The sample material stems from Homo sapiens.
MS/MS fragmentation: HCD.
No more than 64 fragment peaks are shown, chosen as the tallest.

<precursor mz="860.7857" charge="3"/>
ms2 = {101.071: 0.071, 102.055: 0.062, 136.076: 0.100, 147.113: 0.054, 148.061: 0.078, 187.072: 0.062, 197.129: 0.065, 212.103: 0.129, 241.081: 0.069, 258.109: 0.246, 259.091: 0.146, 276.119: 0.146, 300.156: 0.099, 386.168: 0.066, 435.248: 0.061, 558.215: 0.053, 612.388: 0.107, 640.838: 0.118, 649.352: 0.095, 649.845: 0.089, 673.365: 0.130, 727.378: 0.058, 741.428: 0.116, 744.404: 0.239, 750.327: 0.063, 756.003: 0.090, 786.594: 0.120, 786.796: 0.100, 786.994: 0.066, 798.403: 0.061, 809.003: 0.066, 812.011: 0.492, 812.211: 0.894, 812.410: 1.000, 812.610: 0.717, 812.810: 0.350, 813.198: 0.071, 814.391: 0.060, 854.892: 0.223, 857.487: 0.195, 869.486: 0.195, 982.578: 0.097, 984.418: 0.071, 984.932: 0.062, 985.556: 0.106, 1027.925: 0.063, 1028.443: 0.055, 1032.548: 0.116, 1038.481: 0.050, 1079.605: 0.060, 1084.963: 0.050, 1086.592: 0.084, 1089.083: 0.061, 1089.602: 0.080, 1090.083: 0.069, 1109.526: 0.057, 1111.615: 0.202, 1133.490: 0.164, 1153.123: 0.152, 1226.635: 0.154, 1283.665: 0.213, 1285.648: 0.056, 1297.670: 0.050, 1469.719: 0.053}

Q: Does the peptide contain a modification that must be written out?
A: Yes. Modification entry: deamidation on N10.

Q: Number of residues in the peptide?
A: Peptide length = 22 residues.

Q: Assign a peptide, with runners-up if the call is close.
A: IRTLQEQLEN(+0.98)GPNTQLARLQQE
Probability correct: 0.99
Other candidates: none close

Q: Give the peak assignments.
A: immonium Q 101.071; immonium E 102.055; y1 148.061; y2-H2O 258.109; y2-NH3 259.091; y2 276.119; y3-H2O 386.168; b7++ 435.248; b5 612.388; y11-NH3++ 640.838; y11++ 649.352; y5 673.365; y6-NH3 727.378; b6 741.428; y6 744.404; b14++ 798.403; y7 857.487; b7 869.486; b8 982.578; y8 985.556; b18++ 1032.548; y9 1086.592; b19++ 1089.083; b9 1111.615; b20++ 1153.123; b10 1226.635; b11 1283.665; y13 1469.719

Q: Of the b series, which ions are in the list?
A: b5, b6, b7, b8, b9, b10, b11, b14, b18, b19 and b20.

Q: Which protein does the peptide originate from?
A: Ribosome-binding protein 1 (RRBP1, Q9P2E9), residues 780 to 801.